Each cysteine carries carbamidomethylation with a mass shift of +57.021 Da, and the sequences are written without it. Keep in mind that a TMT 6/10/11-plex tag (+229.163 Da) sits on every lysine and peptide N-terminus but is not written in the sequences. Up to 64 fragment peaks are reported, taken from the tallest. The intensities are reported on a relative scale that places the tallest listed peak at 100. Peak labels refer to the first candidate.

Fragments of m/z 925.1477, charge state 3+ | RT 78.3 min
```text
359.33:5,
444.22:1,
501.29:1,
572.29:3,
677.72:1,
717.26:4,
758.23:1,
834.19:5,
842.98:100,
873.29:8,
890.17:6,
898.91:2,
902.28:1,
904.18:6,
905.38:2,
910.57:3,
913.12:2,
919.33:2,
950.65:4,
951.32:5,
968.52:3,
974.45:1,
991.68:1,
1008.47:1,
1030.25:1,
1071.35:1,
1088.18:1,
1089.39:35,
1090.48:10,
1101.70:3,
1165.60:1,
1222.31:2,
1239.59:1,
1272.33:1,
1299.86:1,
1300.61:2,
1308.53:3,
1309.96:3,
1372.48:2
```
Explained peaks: 359.33 = y6(2+); 572.29 = b3; 717.26 = y6; 842.98 = y15(2+); 873.29 = b5; 951.32 = y17(2+); 1089.39 = b7; 1090.48 = b7 isotope; 1101.70 = y19(2+)
Assignment: TLQWDTDPSVLQLQSDSELGRR (confidence 99%)
Chemical formula: C116[13C]4H194N33[15N]O41
Calculated mass: 2772.4245 Da
Matched intensity: 73%
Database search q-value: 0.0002
Source protein: Cytoplasmic dynein 1 intermediate chain 1 (Dync1i1, O88485)
Position in protein: 106-127
Species: Mus musculus
Precursor neutral mass: 2772.421 Da
Residues whose order the peaks leave open: T1-Q3, W4-D5, T6-D7, P8-D16, S17-R22

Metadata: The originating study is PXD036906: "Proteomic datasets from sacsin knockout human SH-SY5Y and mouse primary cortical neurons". The material is from Mus musculus. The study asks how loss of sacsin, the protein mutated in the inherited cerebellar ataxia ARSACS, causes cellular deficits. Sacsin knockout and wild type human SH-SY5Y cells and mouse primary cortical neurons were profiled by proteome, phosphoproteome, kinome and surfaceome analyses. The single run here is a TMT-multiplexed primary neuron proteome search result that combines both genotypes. enzyme=trypsin. These are CID spectra. MS2 resolution: low (0.5 m/z tolerance).